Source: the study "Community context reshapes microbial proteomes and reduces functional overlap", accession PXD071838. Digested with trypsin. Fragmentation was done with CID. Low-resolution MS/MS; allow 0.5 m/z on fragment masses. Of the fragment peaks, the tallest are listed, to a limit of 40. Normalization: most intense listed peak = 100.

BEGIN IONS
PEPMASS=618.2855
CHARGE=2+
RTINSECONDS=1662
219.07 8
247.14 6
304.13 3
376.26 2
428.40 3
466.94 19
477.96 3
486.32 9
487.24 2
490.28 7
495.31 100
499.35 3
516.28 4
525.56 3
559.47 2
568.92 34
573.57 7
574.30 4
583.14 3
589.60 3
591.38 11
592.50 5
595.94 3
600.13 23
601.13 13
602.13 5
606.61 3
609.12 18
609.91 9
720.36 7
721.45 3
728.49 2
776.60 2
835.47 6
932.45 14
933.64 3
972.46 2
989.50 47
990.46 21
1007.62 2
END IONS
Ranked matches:
1) VFGPDETNSNR [almost certain, 99%]
Calculated mass: 1234.5578 Da
Precursor mass error: -1.1 ppm
Explained intensity: 77%
Backbone bonds with an ion: 8 of 10
Organism: Butyrivibrio fibrisolvens
Precursor neutral mass: 1234.556 Da
Residues whose order the peaks leave open: S9-R11
Peaks accounted for: [(247.14, "b2"), (304.13, "b3"), (376.26, "y3"), (466.94, "y8 2+"), (486.32, "y9-H2O 2+"), (490.28, "y4"), (495.31, "y9 2+"), (516.28, "b5"), (568.92, "y10 2+"), (574.30, "y5-NH3"), (591.38, "y5"), (592.50, "y5 M+1"), (609.12, "precursor-H2O 2+"), (720.36, "y6"), (721.45, "y6 M+1"), (728.49, "b7-H2O"), (835.47, "y7"), (932.45, "y8"), (933.64, "y8 M+1"), (972.46, "y9-NH3"), (989.50, "y9"), (990.46, "y9 M+1")]